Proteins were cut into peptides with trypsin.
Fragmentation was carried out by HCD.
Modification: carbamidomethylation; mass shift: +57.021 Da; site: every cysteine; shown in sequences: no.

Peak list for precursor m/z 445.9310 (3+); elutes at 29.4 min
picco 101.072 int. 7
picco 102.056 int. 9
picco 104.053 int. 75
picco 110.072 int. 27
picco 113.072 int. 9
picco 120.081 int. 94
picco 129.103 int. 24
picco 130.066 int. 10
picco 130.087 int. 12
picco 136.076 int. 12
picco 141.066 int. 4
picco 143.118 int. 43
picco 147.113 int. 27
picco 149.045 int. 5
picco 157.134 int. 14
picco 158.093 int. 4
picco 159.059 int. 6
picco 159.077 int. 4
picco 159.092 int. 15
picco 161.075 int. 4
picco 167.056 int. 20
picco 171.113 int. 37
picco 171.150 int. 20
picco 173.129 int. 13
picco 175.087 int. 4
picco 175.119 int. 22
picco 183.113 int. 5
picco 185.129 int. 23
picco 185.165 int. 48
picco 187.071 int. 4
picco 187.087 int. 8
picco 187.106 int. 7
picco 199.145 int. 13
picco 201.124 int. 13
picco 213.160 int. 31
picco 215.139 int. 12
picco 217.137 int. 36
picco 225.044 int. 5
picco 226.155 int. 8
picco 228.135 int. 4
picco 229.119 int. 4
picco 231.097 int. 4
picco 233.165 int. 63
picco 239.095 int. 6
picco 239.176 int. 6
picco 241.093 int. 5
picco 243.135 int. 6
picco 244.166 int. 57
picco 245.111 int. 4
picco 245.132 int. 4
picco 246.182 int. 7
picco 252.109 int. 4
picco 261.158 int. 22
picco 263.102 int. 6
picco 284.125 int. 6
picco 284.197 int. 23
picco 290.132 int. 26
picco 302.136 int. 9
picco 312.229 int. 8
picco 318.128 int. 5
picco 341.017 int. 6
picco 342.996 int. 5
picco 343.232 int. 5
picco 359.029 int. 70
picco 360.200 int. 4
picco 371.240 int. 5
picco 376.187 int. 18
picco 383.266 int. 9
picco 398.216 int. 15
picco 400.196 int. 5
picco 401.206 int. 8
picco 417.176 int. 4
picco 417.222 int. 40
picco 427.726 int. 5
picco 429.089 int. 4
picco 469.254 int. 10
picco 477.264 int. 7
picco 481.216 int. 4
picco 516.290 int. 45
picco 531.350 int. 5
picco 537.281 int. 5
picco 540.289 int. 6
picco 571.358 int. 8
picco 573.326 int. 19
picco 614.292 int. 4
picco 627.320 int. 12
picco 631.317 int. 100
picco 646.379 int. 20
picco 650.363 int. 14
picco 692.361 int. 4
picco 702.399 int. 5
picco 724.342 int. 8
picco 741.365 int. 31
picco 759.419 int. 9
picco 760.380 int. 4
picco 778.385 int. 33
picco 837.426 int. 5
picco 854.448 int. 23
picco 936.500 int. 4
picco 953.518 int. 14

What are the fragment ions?
y1 147.113
y2 261.158
y3 398.216
y4 469.254
y5 540.289
y6 627.320
y7 741.365
y8 854.448
y8²⁺ 427.726
y9 953.518
y9²⁺ 477.264
b2 171.113
b3 284.197
b4 383.266
y1-H2O 129.103
y1-NH3 130.087
y7-NH3 724.342
y8-NH3 837.426
y9-NH3 936.500
a2 143.118
internal LVV 312.229
immonium H 110.072

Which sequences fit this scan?
VALVVLNSAAHNK
Confidence: 99%